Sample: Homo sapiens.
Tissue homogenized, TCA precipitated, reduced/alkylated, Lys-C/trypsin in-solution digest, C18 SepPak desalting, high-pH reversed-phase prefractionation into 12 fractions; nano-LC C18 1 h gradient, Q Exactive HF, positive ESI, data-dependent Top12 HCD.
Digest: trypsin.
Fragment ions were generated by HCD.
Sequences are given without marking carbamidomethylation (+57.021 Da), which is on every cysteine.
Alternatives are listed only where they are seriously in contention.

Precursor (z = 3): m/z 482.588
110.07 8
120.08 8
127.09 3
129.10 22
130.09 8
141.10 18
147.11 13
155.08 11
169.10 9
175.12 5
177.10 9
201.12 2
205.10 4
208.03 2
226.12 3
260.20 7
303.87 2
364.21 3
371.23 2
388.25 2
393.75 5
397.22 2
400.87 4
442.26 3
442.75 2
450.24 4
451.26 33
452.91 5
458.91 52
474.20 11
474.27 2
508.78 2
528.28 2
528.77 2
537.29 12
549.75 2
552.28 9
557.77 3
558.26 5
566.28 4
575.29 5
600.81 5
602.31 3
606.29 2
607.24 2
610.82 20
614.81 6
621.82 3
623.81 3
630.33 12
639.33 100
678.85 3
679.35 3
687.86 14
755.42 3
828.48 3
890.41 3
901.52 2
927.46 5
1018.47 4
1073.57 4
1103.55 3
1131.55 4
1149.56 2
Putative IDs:
1. APGFGDN[Deamidated]RKNQLK, strong, 85%
2. APGFGDNRKN[Deamidated]QLK, very weak, 15%
Modifications: deamidation on N7
Intensity explained: 78%
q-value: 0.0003
Organism: Homo sapiens
Measured neutral mass: 1444.742 Da
Fragment assignments (top candidate):
mz,ion
120.08,immonium F
127.09,PG-CO internal
129.10,y1-H2O
130.09,y1-NH3
141.10,a2
147.11,y1
155.08,PG internal
169.10,b2
177.10,GF-CO internal
205.10,GF internal
226.12,b3
260.20,y2
371.23,y3-NH3
388.25,y3
393.75,y6++
442.75,y7-NH3++
451.26,y7++
458.91,y12+++
474.20,PGFGD internal
508.78,y8++
528.28,y9-H2O++
528.77,y9-NH3++
537.29,y9++
602.31,y10-NH3++
610.82,y10++
630.33,y11-H2O++
639.33,y11++
678.85,y12-H2O++
679.35,y12-NH3++
687.86,y12++
901.52,y7
1073.57,y9